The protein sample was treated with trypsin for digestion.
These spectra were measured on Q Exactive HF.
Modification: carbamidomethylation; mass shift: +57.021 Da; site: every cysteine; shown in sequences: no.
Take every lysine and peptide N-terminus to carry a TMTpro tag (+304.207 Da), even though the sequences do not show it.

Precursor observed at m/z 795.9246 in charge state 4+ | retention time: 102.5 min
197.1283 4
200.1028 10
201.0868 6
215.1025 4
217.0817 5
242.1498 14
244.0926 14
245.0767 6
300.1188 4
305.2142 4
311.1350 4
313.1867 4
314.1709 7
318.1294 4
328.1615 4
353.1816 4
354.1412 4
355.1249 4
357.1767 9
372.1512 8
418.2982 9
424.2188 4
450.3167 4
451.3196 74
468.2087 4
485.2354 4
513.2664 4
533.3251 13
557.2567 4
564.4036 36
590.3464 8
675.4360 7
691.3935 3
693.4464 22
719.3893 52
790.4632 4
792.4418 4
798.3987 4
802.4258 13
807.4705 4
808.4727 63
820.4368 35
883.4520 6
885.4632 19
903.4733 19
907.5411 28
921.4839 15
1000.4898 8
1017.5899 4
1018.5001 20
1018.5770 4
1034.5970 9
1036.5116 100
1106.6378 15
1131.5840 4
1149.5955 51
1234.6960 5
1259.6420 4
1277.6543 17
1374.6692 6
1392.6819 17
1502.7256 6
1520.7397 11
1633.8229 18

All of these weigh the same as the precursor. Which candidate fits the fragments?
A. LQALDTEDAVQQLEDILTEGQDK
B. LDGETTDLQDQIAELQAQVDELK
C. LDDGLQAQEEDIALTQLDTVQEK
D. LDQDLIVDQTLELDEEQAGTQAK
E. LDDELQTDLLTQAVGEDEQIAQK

Candidate B. Matches (b and y ions) = 2 for A, 19 for B, 3 for C, 4 for D and 3 for E.

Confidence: 0.99
Ion assignments:
451.32	y1
564.40	y2
693.45	y3
808.47	y4
907.54	y5
1106.64	y7
1234.70	y8
418.30	b1
533.33	b2
590.35	b3
719.39	b4
820.44	b5
921.48	b6
1036.51	b7
1149.60	b8
1277.65	b9
1392.68	b10
1520.74	b11
1633.82	b12
675.44	y3-H2O
790.46	y4-H2O
1017.59	y6-H2O
1018.58	y6-NH3
802.43	b5-H2O
903.47	b6-H2O
1018.50	b7-H2O
1131.58	b8-H2O
1259.64	b9-H2O
1374.67	b10-H2O
1502.73	b11-H2O
691.39	a4
792.44	a5
200.10	int(QA)
201.09	int(AE)
215.10	int(VD)
217.08	int(TD)
242.15	int(LQ)
244.09	int(QD)
245.08	int(DE)
300.12	int(TTD-H2O)
313.19	int(QIA)
314.17	int(IAE)
318.13	int(TTD)
328.16	int(QAQ)
357.18	int(DLQ)
372.15	int(QDQ)
485.24	int(LQDQ)
305.21	tag ion